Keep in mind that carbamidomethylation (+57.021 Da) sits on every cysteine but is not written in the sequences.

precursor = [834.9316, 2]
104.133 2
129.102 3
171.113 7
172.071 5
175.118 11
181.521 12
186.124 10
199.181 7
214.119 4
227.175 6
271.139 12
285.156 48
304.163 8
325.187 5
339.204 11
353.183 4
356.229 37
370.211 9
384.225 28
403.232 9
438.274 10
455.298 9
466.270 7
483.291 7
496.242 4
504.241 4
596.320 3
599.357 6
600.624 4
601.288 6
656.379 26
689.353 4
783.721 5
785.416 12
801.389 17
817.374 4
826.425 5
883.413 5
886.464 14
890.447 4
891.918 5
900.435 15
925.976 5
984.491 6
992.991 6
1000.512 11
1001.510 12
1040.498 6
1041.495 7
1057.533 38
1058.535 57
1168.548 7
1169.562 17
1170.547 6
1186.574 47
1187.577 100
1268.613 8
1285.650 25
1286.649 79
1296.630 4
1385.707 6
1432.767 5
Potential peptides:
1. LGNVVEGNTEGPVVQ[Deamidated]R 99%
Modified residues: deamidation on Q15
Formula: C70H117N21O26
Calculated monoisotopic mass: 1667.8479 Da
Intensity explained: 52%
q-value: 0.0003
Order not shown by the fragments: L1-G2, P12-V13
Explained peaks: b2 171.113, int GN 172.071, y1 175.118, int NV-28 186.124, int NV 214.119, int GNV 271.139, b3 285.156, y2 304.163, a4 356.229, int GNVV 370.211, b4 384.225, y3 403.232, a5 455.298, b5-17 466.270, b5 483.291, y5 599.357, y6 656.379, y7 785.416, prec-17^2 826.425, y8 886.464, y9 1000.512, y9 isotope 1001.510, y10-17 1040.498, y10-17 isotope 1041.495, y10 1057.533, y11-18 1168.548, y11-17 1169.562, y11 1186.574, y12-17 1268.613, y12 1285.650

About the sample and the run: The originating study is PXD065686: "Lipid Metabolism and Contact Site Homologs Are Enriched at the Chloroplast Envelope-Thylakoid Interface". In terms of species, the sample is from Lathyrus oleraceus. Sample conditions: material: chloroplast membrane fraction; extract: sucrose gradient membrane fraction, in-gel tryptic digest. The protease here was trypsin. Instrument: Orbitrap Eclipse.